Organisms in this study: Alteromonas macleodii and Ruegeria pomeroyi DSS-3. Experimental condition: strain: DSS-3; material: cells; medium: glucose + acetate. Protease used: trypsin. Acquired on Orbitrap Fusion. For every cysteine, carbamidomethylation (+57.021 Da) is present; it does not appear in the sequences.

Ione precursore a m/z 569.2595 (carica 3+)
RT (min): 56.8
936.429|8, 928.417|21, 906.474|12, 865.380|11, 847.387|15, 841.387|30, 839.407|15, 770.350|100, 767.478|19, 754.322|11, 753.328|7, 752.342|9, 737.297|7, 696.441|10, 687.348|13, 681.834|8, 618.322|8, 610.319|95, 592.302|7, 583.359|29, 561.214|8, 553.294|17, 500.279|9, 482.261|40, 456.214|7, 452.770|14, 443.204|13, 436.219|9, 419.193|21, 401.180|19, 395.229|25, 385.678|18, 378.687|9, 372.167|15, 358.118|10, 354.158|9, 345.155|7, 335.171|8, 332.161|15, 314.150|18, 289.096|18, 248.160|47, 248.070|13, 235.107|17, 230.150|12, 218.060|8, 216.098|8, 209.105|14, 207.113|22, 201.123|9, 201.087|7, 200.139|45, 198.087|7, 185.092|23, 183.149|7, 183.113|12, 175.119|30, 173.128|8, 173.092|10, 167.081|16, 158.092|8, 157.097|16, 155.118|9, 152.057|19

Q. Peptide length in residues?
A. Peptide length = 16 residues.

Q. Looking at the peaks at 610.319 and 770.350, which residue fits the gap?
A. A difference of 160.031 is observed; it matches cysteine (C) with carbamidomethylation, residue mass 160.031.

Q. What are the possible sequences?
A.
* AKPSFSCSACGASFTK 99%

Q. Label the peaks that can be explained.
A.
int. PS-CO	157.097
int. PS-H2O	167.081
b2-NH3	183.113
int. PS	185.092
int. GAS-H2O	198.087
b2	200.139
int. SF-CO	207.113
int. GAS	216.098
int. CG	218.060
y2-H2O	230.150
int. SF	235.107
int. SC	248.070
y2	248.160
int. ACG	289.096
int. PSF-H2O	314.150
int. PSF	332.161
y7²⁺	385.678
y3	395.229
int. PSFS	419.193
y4	482.261
y5	553.294
y6	610.319
b6	618.322
y7-H2O	752.342
y7-NH3	753.328
y7	770.350
y8	841.387
b8	865.380
y9	928.417
b9	936.429

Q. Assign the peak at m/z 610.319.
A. Identity of m/z 610.319: y6 - the last 6 residues (GASFTK), charge 1+.